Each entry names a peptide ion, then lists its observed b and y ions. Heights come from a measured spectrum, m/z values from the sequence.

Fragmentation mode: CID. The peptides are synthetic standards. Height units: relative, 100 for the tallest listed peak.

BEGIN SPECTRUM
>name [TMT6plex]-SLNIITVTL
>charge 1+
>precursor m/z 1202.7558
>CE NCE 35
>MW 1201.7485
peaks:
430.286: 5 <b2>
544.329: 30 <b3>
657.413: 52 <b4>
770.497: 82 <b5>
871.545: 74 <b6>
970.613: 100 <b7>
1071.661: 76 <b8>
END SPECTRUM

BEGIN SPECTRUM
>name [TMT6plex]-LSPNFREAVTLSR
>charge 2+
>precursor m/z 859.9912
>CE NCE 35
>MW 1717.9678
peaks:
262.151: 4 <y2>
343.254: 44 <b1>
375.235: 12 <y3>
430.286: 48 <b2>
472.779: 28 <b6++>
476.283: 12 <y4>
537.301: 12 <b7++>
572.819: 12 <b8++>
575.351: 8 <y5>
622.353: 16 <b9++>
641.382: 24 <b4>
645.352: 40 <y11++>
646.388: 80 <y6>
672.877: 36 <b10++>
688.868: 40 <y12++>
729.419: 52 <b11++>
772.935: 100 <b12++>
775.431: 40 <y7>
788.450: 24 <b5>
931.532: 4 <y8>
944.552: 24 <b6>
1073.594: 44 <b7>
1078.600: 12 <y9>
1144.631: 12 <b8>
1243.700: 24 <b9>
1289.696: 16 <y11>
1344.747: 20 <b10>
1376.728: 12 <y12>
1457.831: 12 <b11>
1544.863: 68 <b12>
END SPECTRUM

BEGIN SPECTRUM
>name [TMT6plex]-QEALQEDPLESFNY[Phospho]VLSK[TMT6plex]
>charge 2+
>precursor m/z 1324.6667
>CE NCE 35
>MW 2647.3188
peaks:
376.276: 2 <y1>
463.308: 5 <y2>
487.271: 7 <b2>
558.308: 9 <b3>
576.392: 5 <y3>
671.393: 11 <b4>
675.460: 3 <y4>
799.451: 14 <b5>
860.923: 1 <y12++>
918.490: 4 <y5>
928.494: 16 <b6>
989.474: 1 <y14++>
1032.533: 5 <y6>
1043.521: 100 <b7>
1046.016: 5 <y15++>
1081.535: 3 <y16++>
1140.573: 6 <b8>
1146.056: 2 <y17++>
1179.601: 8 <y7>
1253.657: 9 <b9>
1266.633: 47 <y8>
1382.700: 15 <b10>
1395.676: 2 <y9>
1469.732: 2 <b11>
1508.760: 10 <y10>
1605.813: 68 <y11>
1616.801: 1 <b12>
1720.840: 8 <y12>
1730.844: 3 <b13>
1849.882: 2 <y13>
1973.873: 3 <b14>
END SPECTRUM

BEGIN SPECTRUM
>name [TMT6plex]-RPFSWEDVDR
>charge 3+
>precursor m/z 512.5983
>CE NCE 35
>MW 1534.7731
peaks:
175.119: 24 <y1>
290.146: 2 <y2>
315.700: 2 <b3++>
359.216: 4 <b4++>
386.271: 3 <b1>
389.214: 42 <y3>
452.256: 4 <b5++>
504.241: 12 <y4>
516.777: 6 <b6++>
574.290: 100 <b7++>
623.825: 9 <b8++>
630.393: 2 <b3>
633.284: 12 <y5>
681.338: 88 <b9++>
819.363: 5 <y6>
906.395: 2 <y7>
1150.516: 1 <y9>
END SPECTRUM